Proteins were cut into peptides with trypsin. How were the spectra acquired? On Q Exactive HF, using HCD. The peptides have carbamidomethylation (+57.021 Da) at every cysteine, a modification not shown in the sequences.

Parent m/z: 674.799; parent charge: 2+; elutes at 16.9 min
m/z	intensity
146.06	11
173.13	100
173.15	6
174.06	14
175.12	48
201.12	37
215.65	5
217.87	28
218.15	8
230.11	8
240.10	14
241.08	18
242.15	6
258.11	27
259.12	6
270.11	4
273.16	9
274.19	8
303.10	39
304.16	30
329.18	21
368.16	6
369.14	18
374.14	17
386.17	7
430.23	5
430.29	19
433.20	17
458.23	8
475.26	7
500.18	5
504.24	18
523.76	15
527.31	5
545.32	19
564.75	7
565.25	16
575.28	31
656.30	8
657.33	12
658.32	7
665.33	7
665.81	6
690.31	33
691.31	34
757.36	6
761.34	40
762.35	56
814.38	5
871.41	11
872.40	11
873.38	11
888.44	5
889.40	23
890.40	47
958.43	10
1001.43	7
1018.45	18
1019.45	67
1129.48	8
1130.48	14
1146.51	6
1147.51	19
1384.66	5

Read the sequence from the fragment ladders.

The 2+ precursor at m/z 674.799 corresponds to a neutral mass of 1347.583 Da.

The y ions, taken from the C-terminus, build up from water plus a proton (19.018):
y1 175.12: +156.10 = R
y2 274.19: +99.07 = V
y3 430.29: +156.10 = R
y4 545.32: +115.03 = D
y? 888.44: +343.12 = an unresolved gap
Final y -> MH+: 460.15 = an unresolved gap

From a start of one proton (1.007), the b ions read from the N-terminal end:
b1 174.06: +173.05 = M with the terminal +42.01
b2 303.10: +129.04 = E
b3 374.14: +71.04 = A

Across the two ladders, b 374.14 to the complement of y 888.44: 87.02 = S

Result: [+42.0106]-MEAS(343.12 Da)DRVR, incomplete where a mass is shown.

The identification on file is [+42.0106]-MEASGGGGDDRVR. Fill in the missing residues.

343.12 = GGGGD (calculated 343.113)
The whole peptide comes to 1347.584 Da, against 1347.583 measured.

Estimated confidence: secure, 99%
What each peak is: 146.06 a1, 174.06 b1, 175.12 y1, 274.19 y2, 303.10 b2, 374.14 b3, 430.29 y3, 500.18 b5-H2O, 523.76 y11^2+, 527.31 y4-H2O, 545.32 y4, 757.36 y7-NH3, 814.38 y8-NH3, 871.41 y9-NH3, 888.44 y9, 958.43 y10-NH3
Probably mixed in: SLQEQADAAEER (2+, m/z 673.81): 201.12 b2, 304.16 y2, 329.18 b3, 433.20 y3, 458.23 b4, 504.24 y4, 575.28 y5, 657.33 b6, 690.31 y6, 761.34 y7, 889.40 y8, 1018.45 y9, 1146.51 y10